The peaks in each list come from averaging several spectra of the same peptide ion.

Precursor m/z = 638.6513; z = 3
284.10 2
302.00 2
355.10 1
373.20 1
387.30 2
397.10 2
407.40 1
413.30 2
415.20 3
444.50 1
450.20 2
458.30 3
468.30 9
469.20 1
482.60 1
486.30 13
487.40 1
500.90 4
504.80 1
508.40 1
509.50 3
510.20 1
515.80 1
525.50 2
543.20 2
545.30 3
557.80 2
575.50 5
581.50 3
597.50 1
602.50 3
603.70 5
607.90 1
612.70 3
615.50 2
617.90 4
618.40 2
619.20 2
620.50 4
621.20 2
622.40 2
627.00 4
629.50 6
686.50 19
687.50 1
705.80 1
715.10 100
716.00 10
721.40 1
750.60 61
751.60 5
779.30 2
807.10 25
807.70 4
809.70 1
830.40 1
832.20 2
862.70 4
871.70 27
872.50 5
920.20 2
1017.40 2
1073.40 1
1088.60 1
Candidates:
1. ATEIAGPADAPNDFLHFK - 0.99
Modifications: none | Share of listed intensity explained: 69% | Cleavages seen: 7 of 17
Fragment matches: 509.50 -> y8²⁺, 602.50 -> y10²⁺, 686.50 -> y12²⁺, 715.10 -> y13²⁺, 750.60 -> y14²⁺, 807.10 -> y15²⁺, 871.70 -> y16²⁺, 302.00 -> b3, 415.20 -> b4, 486.30 -> b5, 543.20 -> b6, 413.30 -> y3-H2O, 284.10 -> b3-H2O, 468.30 -> b5-H2O, 469.20 -> b5-H2O M+1, 487.40 -> b5 M+1

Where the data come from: The specimen is from Schizosaccharomyces pombe. The fragments were produced by CID. Fragments were measured at unit resolution, so match them within 0.5 m/z.